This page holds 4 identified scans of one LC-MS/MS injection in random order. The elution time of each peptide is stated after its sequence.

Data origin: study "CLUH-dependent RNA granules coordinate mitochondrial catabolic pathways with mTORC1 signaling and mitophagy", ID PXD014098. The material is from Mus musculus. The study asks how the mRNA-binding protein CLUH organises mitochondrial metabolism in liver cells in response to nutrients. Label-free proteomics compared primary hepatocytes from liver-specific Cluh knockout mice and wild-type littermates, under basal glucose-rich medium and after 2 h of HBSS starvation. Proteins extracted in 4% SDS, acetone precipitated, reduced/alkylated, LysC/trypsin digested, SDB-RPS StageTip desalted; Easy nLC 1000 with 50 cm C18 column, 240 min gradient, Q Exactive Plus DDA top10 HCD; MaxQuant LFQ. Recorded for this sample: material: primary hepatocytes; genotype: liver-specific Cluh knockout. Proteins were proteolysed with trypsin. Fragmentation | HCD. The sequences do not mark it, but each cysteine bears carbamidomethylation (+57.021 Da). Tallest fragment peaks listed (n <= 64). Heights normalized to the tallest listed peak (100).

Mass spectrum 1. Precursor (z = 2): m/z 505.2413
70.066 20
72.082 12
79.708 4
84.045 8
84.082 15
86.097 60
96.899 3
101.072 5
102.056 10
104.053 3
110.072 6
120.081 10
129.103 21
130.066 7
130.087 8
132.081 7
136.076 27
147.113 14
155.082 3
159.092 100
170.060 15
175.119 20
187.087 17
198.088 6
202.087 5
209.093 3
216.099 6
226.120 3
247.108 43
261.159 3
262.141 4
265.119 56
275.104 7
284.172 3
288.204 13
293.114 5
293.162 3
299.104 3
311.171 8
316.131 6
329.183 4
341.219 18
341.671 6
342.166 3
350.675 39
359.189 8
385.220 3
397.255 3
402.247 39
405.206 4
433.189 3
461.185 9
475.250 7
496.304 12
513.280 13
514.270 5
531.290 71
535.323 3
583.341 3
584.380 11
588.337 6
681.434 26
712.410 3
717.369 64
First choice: EYWQ[+0.9840]NLR (prob. 0.99)
Assigned peaks: 84.045 [imm E-H2O] | 86.097 [imm L/I] | 102.056 [a1] | 136.076 [imm Y] | 159.092 [imm W] | 175.119 [y1] | 265.119 [a2] | 275.104 [b2-H2O] | 288.204 [y2] | 293.114 [b2] | 316.131 [int. WQ[+0.9840]] | 350.675 [y5-NH3(2+)] | 359.189 [y5(2+)] | 385.220 [y3-NH3] | 402.247 [y3] | 461.185 [b3-H2O] | 513.280 [y4-H2O] | 531.290 [y4] | 717.369 [y5]
Retention time: 84.9 min

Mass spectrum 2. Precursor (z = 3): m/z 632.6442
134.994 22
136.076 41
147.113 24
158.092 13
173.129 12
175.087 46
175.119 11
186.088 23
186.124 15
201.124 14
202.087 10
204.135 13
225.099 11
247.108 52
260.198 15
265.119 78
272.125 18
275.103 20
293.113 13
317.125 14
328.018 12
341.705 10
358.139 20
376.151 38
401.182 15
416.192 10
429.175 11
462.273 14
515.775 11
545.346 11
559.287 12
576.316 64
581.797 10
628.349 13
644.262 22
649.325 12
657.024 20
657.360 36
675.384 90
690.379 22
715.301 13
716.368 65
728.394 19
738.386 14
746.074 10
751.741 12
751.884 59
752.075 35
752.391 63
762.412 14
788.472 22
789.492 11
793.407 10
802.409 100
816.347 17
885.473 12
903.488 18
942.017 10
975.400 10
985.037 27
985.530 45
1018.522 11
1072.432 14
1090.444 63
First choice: EYTAGREADDIVNW[+15.9949]LK (prob. 0.90)
Assigned peaks: 136.076 [imm Y] | 147.113 [y1] | 260.198 [y2] | 265.119 [a2] | 275.103 [b2-H2O] | 293.113 [b2] | 317.125 [int. NW[+15.9949]] | 376.151 [b3-H2O] | 416.192 [int. VNW[+15.9949]] | 462.273 [y3] | 559.287 [y4-NH3] | 576.316 [y4] | 675.384 [y5] | 716.368 [y12(2+)] | 751.884 [y13(2+)] | 752.391 [y13(2+)+i] | 788.472 [y6] | 793.407 [y14-H2O(2+)] | 802.409 [y14(2+)] | 903.488 [y7] | 1018.522 [y8] | 1090.444 [b10-H2O]
Retention time: 154.7 min

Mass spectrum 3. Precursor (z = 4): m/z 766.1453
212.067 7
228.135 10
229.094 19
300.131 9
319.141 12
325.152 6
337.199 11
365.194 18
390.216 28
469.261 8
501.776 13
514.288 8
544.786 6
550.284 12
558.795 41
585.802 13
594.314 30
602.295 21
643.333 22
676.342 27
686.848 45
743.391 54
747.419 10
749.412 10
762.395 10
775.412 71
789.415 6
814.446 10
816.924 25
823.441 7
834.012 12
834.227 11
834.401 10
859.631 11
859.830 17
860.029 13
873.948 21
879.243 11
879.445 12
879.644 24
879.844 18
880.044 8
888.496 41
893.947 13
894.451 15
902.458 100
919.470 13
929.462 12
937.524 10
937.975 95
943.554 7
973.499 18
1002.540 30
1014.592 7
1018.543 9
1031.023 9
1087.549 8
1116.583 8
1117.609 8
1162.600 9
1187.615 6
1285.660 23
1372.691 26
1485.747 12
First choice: VAGHPDVVINNAAGNFISPSERLTPN[+0.9840]GWK (prob. 0.98)
Assigned peaks: 228.135 [b3] | 229.094 [int. NN] | 300.131 [int. NNA] | 319.141 [int. GNF] | 337.199 [a4] | 365.194 [b4] | 390.216 [y3] | 501.776 [b10(2+)] | 550.284 [b11-NH3(2+)] | 558.795 [b11(2+)] | 585.802 [b12-NH3(2+)] | 594.314 [b12(2+)] | 602.295 [y5] | 643.333 [y11(2+)] | 676.342 [b7] | 686.848 [y12(2+)] | 743.391 [y13(2+)] | 747.419 [a8] | 775.412 [b8] | 816.924 [y14(2+)] | 873.948 [y15(2+)] | 888.496 [b9] | 893.947 [y16-NH3(2+)] | 894.451 [y16-NH3(2+)+i] | 902.458 [y16(2+)] | 929.462 [y17-NH3(2+)] | 937.975 [y17(2+)] | 973.499 [y18(2+)] | 1002.540 [b10] | 1116.583 [b11] | 1187.615 [b12] | 1285.660 [y11] | 1372.691 [y12]
Retention time: 149.1 min

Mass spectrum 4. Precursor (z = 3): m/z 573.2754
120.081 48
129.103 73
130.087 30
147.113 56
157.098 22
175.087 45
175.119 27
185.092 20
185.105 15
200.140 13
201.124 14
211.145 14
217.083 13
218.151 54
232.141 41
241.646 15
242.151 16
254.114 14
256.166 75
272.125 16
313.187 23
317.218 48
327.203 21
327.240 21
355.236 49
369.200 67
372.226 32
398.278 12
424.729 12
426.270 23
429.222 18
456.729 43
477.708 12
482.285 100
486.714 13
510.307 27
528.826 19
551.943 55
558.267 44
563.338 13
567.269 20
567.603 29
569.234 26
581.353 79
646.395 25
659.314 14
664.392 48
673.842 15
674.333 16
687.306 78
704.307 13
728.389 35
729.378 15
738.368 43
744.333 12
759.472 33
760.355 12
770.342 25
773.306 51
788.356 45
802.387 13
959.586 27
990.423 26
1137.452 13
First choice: RNSAEETW[+15.9949]M[+15.9949]VIHGR (prob. 0.90)
Assigned peaks: 175.119 [y1] | 185.105 [y3(2+)] | 232.141 [y2] | 241.646 [y4(2+)] | 369.200 [y3] | 429.222 [b4] | 482.285 [y4] | 486.714 [b8-H2O(2+)] | 551.943 [p-CH4SO(3+)] | 558.267 [b5] | 567.269 [p-H2O(3+)] | 567.603 [p-NH3(3+)] | 569.234 [b9(2+)] | 581.353 [y5] | 659.314 [a6] | 664.392 [y6-CH4SO] | 687.306 [b6] | 728.389 [y6] | 760.355 [a7] | 770.342 [b7-H2O] | 788.356 [b7] | 990.423 [b8]
Retention time: 49.6 min